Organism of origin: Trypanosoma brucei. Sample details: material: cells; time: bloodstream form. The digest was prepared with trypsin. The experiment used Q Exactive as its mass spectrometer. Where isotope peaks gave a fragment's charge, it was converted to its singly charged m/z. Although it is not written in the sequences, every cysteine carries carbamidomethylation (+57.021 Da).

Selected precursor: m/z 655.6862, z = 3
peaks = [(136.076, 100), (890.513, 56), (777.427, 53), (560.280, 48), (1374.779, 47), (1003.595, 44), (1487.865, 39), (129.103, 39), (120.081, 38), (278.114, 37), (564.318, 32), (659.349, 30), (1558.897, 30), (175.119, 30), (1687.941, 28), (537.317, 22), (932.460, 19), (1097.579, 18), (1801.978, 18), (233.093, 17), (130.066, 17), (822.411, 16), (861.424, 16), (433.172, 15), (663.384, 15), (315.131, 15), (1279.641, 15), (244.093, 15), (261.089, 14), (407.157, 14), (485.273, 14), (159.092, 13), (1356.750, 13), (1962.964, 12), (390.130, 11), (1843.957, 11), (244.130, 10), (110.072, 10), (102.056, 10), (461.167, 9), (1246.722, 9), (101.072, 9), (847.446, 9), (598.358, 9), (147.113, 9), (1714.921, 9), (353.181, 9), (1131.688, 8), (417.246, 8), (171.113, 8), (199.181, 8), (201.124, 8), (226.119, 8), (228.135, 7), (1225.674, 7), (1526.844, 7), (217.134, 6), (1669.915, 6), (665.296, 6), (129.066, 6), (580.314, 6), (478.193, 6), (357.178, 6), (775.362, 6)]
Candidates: {"YNEALGADKLINVFLER": 0.99}
Modifications: none
Molecular formula: C89H141N23O27
Theoretical neutral mass: 1964.0367 Da
Mass error: +0.0 ppm
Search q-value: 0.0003
Species: Trypanosoma brucei
Measured neutral mass: 1964.037 Da
Order not shown by the fragments: G6-A7, L15-E16
Ions assigned:
internal GA-CO: 101.072
Imm-E: 102.056
Imm-F: 120.081
internal GA: 129.066
Imm-Y: 136.076
internal LG: 171.113
y1: 175.119
internal IN: 228.135
internal NE: 244.093
internal DK: 244.130
b2-NH3: 261.089
b2: 278.114
internal NEA: 315.131
internal LGAD: 357.178
b3-NH3: 390.130
b3: 407.157
y3: 417.246
b4-NH3: 461.167
b4: 478.193
y4: 564.318
y5: 663.384
y6: 777.427
y7: 890.513
y8: 1003.595
y9: 1131.688
y10: 1246.722
y12: 1374.779
y13: 1487.865
y14: 1558.897
y15: 1687.941
y16: 1801.978